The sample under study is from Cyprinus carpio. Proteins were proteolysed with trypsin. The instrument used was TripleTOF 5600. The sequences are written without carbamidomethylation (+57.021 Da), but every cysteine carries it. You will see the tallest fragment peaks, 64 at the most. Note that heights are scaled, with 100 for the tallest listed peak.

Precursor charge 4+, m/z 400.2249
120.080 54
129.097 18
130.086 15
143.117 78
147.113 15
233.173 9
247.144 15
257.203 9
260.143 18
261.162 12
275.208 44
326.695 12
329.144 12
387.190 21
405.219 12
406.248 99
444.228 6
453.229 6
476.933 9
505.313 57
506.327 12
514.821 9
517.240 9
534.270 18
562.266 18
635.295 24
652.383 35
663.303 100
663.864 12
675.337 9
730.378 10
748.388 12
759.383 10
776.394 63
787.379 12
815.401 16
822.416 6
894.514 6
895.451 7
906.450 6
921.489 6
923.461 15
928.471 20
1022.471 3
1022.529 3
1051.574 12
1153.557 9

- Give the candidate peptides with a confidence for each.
  GLTERFELFVMKK
Certainty: very strong
Not ruled out: none in contention

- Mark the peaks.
  immonium F: 120.080
y1-17: 130.086
a2: 143.117
y1: 147.113
int. FV: 247.144
int. MK: 260.143
int. LF: 261.162
y2: 275.208
y5^2: 326.695
y3: 406.248
y4: 505.313
int. TERF: 534.270
y5: 652.383
y10^2: 663.864
b7-18: 815.401
y7: 894.514